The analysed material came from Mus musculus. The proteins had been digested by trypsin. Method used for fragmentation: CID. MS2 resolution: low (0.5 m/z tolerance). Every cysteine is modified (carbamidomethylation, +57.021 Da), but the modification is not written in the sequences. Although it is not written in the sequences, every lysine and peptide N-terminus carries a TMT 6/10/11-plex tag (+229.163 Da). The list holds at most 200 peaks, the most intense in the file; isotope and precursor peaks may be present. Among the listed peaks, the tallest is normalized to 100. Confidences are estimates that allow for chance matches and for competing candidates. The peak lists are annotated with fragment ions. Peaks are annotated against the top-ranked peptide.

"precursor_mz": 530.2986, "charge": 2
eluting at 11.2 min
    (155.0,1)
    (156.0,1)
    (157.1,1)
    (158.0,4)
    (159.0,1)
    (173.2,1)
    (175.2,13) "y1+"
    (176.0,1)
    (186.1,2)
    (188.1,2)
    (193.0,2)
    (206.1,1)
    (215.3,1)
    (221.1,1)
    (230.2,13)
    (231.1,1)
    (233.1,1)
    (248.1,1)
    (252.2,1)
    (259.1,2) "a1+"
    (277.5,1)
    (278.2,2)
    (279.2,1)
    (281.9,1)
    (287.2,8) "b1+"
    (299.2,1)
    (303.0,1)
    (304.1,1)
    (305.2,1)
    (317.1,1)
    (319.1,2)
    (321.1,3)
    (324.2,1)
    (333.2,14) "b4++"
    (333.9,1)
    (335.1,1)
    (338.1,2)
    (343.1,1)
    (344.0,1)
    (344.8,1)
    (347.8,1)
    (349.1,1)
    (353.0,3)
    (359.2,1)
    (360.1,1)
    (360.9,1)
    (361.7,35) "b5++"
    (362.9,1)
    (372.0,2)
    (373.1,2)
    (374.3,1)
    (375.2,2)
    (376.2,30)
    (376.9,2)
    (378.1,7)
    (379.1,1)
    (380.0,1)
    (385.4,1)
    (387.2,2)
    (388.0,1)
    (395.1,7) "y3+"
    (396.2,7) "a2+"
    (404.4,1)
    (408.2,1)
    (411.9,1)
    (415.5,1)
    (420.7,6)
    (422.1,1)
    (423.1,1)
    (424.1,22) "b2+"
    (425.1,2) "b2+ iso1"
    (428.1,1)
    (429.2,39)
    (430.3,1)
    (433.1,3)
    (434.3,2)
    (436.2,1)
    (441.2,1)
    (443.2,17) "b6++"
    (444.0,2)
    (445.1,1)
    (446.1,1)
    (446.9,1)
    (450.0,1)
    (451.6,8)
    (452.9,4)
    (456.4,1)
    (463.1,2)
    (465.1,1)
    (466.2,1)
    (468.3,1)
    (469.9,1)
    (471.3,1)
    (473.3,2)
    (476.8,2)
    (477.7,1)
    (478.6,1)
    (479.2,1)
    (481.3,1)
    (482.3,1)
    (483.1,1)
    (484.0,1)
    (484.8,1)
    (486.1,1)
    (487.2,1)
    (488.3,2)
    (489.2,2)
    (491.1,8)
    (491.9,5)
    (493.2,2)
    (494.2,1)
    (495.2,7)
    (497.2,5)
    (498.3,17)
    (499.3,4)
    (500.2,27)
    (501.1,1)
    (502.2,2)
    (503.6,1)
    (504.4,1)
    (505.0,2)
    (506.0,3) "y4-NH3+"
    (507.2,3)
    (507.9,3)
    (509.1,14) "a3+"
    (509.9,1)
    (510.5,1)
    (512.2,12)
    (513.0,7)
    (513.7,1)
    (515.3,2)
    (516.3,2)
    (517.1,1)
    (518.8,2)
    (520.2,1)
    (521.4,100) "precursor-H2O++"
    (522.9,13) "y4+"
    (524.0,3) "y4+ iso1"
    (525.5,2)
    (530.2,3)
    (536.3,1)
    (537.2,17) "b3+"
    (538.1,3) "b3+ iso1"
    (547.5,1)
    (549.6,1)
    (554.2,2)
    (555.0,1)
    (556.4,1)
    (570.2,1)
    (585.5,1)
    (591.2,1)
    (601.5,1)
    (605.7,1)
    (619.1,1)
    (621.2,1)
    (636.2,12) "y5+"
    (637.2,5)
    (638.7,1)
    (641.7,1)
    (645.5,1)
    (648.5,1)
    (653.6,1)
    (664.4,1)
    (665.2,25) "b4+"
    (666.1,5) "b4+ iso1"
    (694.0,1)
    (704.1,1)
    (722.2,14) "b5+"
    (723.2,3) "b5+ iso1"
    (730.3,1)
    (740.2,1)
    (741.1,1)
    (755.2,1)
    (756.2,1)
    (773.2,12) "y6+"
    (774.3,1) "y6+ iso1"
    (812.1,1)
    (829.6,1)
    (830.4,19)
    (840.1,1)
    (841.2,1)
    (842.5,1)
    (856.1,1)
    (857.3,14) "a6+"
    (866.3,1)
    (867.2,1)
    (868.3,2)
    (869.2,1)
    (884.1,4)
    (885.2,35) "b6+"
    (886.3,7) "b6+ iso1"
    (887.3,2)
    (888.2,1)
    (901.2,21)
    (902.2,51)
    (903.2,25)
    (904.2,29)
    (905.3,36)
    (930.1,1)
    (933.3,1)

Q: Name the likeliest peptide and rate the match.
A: GHLQGYR
Certainty: very strong, 98%